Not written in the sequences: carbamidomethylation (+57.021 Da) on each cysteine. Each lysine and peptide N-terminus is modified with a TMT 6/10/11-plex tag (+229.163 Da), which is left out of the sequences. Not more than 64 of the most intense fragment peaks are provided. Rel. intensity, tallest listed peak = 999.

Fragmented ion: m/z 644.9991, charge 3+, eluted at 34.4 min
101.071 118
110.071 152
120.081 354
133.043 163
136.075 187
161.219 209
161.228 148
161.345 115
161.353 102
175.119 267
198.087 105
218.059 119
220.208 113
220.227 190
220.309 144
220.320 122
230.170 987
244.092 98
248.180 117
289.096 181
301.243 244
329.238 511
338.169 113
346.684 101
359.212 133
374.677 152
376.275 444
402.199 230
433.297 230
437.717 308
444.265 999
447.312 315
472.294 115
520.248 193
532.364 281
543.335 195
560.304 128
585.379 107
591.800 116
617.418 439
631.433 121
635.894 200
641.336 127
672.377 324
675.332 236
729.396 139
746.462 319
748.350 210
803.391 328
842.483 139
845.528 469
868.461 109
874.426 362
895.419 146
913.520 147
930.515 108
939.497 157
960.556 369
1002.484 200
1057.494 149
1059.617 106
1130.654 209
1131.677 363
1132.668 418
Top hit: M[Oxidation]QNEFVANISHELR
Assignment confidence: highly likely
Molecular formula: C80[13C]4H134N23[15N]O26S; Monoisotopic mass: 1931.9726 Da; Matched intensity: 18%; Cleavages seen: 6 of 13; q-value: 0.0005; Neutral mass: 1931.975 Da
Annotated peaks:
101.071 118 Imm-Q
110.071 152 Imm-H
120.081 354 Imm-F
133.043 163 n/a
136.075 187 n/a
161.219 209 n/a
161.228 148 n/a
161.345 115 n/a
161.353 102 n/a
175.119 267 y1
198.087 105 n/a
218.059 119 n/a
220.208 113 n/a
220.227 190 n/a
220.309 144 n/a
220.320 122 n/a
230.170 987 whole tag
244.092 98 n/a
248.180 117 n/a
289.096 181 n/a
301.243 244 n/a
329.238 511 n/a
338.169 113 n/a
346.684 101 n/a
359.212 133 n/a
374.677 152 n/a
376.275 444 n/a
402.199 230 n/a
433.297 230 n/a
437.717 308 n/a
444.265 999 n/a
447.312 315 n/a
472.294 115 n/a
520.248 193 n/a
532.364 281 n/a
543.335 195 n/a
560.304 128 n/a
585.379 107 n/a
591.800 116 n/a
617.418 439 n/a
631.433 121 n/a
635.894 200 n/a
641.336 127 y5
672.377 324 n/a
675.332 236 n/a
729.396 139 n/a
746.462 319 n/a
748.350 210 b4
803.391 328 n/a
842.483 139 n/a
845.528 469 n/a
868.461 109 y7
874.426 362 n/a
895.419 146 b5
913.520 147 n/a
930.515 108 n/a
939.497 157 y8
960.556 369 n/a
1002.484 200 n/a
1057.494 149 n/a
1059.617 106 n/a
1130.654 209 n/a
1131.677 363 n/a
1132.668 418 n/a
Further peaks fit a co-eluting peptide: VDVEGLAK (2+, m/z 644.90): 376.275 is y1 | 444.265 is b2 | 447.312 is y2 | 543.335 is b3 | 617.418 is y4 | 672.377 is b4 | 729.396 is b5 | 746.462 is y5 | 842.483 is b6 | 845.528 is y6 | 913.520 is b7 | 960.556 is y7

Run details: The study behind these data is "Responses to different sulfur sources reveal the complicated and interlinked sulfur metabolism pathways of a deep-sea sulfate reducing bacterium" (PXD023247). Sample organism: Oceanidesulfovibrio marinus. The sample: run type: fraction series; strain: CS1; material: cells. Protease used: trypsin. Spectra were acquired by HCD fragmentation; the instrument was Q Exactive Plus.